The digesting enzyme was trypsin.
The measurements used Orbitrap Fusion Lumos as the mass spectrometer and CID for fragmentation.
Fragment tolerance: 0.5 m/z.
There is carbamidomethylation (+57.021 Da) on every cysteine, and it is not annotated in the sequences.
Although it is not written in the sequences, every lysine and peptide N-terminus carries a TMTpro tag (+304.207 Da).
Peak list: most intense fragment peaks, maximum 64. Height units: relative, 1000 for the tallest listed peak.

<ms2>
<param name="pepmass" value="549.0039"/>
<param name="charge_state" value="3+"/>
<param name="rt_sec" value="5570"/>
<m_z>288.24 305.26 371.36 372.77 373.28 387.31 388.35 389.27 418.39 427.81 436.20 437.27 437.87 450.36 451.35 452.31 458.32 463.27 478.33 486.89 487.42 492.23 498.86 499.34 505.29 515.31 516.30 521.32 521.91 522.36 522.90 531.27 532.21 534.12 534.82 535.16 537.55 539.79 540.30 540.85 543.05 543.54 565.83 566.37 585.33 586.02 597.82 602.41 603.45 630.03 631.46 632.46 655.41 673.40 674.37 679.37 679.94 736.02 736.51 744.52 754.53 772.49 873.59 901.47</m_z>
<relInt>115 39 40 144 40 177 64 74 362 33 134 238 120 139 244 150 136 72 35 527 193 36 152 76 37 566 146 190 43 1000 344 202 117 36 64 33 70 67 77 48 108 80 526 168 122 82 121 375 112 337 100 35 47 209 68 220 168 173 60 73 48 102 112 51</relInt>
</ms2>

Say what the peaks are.
- b7(2+), 522.36
- y5, 515.31
- b6(2+), 486.89
- b8(2+), 565.83
- y6, 602.41
- b10(2+), 630.03
- y9(2+), 451.35
- b11(2+), 679.37
- y7, 673.40
- y3, 387.31
- b12(2+), 736.02
- y5 iso1, 516.30
- y4, 458.32
- b9-H2O(2+) or y6-NH3, 585.33
- y2, 288.24
- b5, 873.59
- precursor-H2O(3+), 543.05
- y8, 772.49
- b3, 631.46
- b4, 744.52
- y7 iso1, 674.37
- y3 iso1, 388.35
- y9, 901.47
- y7-H2O, 655.41
- b3 iso1, 632.46

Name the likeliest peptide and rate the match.
VNILEVASGAVLR
Match probability: 99%